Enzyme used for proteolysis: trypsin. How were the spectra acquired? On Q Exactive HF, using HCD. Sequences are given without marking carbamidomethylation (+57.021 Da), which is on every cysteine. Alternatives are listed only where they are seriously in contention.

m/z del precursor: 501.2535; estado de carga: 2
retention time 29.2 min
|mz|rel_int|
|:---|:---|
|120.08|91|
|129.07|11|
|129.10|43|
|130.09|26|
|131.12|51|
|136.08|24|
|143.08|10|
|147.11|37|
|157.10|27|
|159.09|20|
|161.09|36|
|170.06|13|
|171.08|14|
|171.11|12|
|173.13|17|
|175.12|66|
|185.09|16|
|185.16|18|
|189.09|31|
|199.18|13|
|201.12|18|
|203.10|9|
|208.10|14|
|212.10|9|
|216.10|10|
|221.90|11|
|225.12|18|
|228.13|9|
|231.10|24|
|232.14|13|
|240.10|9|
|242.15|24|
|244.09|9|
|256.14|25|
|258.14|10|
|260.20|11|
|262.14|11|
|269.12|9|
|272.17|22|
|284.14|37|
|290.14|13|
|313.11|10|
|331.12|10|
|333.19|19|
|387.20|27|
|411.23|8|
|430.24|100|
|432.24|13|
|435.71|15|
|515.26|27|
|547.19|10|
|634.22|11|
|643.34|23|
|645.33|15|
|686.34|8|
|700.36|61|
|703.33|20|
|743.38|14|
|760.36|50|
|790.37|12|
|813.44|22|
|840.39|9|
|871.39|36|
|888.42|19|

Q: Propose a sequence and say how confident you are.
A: LQDSQPWK (99%)

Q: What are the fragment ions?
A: y1-H2O at 129.10, y1-NH3 at 130.09, y1 at 147.11, imm(W) at 159.09, b2-NH3 at 225.12, b2 at 242.15, int. QDS-H2O at 313.11, int. QDS at 331.12, y2 at 333.19, y3 at 430.24, y7-H2O^2+ at 435.71, y5 at 645.33, y6 at 760.36, y7-NH3 at 871.39, y7 at 888.42

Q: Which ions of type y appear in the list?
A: y1, y2, y3, y5, y6 and y7.

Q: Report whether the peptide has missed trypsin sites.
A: Missed cleavages: none.